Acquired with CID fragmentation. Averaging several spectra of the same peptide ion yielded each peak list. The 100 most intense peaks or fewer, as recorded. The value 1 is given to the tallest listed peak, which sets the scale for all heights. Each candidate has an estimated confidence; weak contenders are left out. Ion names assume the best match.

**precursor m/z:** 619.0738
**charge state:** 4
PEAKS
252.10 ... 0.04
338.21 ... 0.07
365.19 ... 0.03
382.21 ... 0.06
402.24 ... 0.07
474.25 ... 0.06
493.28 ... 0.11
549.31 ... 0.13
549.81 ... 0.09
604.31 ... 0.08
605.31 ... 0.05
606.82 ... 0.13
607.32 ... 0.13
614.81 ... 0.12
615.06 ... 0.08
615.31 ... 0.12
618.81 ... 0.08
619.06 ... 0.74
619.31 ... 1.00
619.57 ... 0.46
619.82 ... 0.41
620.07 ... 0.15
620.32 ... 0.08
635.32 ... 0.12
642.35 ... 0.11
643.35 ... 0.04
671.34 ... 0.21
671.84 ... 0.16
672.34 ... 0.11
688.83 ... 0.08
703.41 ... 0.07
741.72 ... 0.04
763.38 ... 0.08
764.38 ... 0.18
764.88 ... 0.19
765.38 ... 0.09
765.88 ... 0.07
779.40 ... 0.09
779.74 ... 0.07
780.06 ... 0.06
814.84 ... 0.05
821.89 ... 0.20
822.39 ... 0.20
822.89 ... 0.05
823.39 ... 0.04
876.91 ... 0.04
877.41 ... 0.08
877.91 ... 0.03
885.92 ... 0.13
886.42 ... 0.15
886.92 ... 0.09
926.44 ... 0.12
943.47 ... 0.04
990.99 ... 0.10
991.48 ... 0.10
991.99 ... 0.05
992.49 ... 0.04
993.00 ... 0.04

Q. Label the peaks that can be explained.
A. 619.31 (precursor⁴⁺ isotope), 619.06 (precursor⁴⁺), 619.57 (precursor⁴⁺ 2nd isotope), 619.82 (precursor⁴⁺ 3rd isotope), 671.34 (y11²⁺), 821.89 (y13²⁺), 822.39 (y13²⁺ isotope), 764.88 (y12²⁺ isotope), 764.38 (y12²⁺), 671.84 (y11²⁺ isotope), 886.42 (y14²⁺ isotope), 885.92 (y14²⁺), 549.31 (y9²⁺), 607.32 (y10²⁺ isotope), 606.82 (y10²⁺), 614.81 (precursor-NH3⁴⁺), 615.31 (precursor-NH3⁴⁺ 2nd isotope), 642.35 (y6), 672.34 (y11²⁺ 2nd isotope), 493.28 (b4), 991.48 (y16²⁺ isotope), 990.99 (y16²⁺), 765.38 (y12²⁺ 2nd isotope), 779.40 (y19³⁺), 886.92 (y14²⁺ 2nd isotope), 549.81 (y9²⁺ isotope), 615.06 (precursor-NH3⁴⁺ isotope), 877.41 (y14-NH3²⁺), 688.83 (b11²⁺), 779.74 (y19³⁺ isotope), 703.41 (b6), 765.88 (y12²⁺ 3rd isotope), 780.06 (y19³⁺ 2nd isotope), 991.99 (y16²⁺ 2nd isotope), 822.89 (y13²⁺ 2nd isotope), 823.39 (y13²⁺ 3rd isotope), 876.91 (y14-H2O²⁺), 643.35 (y6 isotope), 992.49 (y16²⁺ 3rd isotope), 252.10 (b2), 877.91 (y14-NH3²⁺ isotope), 365.19 (b3)

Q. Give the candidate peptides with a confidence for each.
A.
  HNLKPIQDWEDLWRPELAGR - 99%

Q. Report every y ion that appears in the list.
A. y6, y9, y10, y11, y12, y13, y14, y16 and y19.

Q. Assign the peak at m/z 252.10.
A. m/z 252.10 is labelled b2, which refers to the first 2 residues (HN), charge 1+.

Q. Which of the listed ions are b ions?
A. b2, b3, b4, b6 and b11.